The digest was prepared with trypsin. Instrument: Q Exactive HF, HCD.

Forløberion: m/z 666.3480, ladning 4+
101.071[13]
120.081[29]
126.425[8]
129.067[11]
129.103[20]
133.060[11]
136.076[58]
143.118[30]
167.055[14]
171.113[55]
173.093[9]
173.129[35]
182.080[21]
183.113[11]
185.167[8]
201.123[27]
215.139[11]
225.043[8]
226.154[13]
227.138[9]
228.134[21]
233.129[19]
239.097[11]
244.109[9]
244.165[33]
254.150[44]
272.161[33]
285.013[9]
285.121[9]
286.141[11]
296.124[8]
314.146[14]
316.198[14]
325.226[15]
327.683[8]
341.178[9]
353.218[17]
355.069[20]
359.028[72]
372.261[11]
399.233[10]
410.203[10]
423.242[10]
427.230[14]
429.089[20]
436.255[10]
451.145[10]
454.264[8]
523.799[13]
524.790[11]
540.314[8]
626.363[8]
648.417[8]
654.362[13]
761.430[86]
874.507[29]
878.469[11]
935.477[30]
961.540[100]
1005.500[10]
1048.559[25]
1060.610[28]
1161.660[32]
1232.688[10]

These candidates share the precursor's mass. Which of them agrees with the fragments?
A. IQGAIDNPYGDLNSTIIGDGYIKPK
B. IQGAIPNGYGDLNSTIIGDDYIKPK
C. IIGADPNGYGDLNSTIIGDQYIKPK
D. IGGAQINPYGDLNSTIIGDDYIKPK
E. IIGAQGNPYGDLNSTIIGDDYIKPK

D, i.e. IGGAQINPYGDLNSTIIGDDYIKPK. Matched b and y ions per candidate: 4 for A, 8 for B, 3 for C, 13 for D and 10 for E.

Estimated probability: 99%
Interpreted peaks:
ion	m/z
Q immonium	101.071
y1-H2O+	129.103
Y immonium	136.076
a2+	143.118
b2+	171.113
y2-H2O+	226.154
y2-NH3+	227.138
b3+	228.134
y2+	244.165
int(GDL)	286.141
int(GGAQ)	314.146
y5-NH3++	316.198
y3+	372.261
a5+	399.233
b5-NH3+	410.203
b5+	427.230
int(GDDY)	451.145
y9++	524.790
b6+	540.314
a7+	626.363
y5+	648.417
b7+	654.362
y7+	878.469
y8+	935.477
y9+	1048.559
y10+	1161.660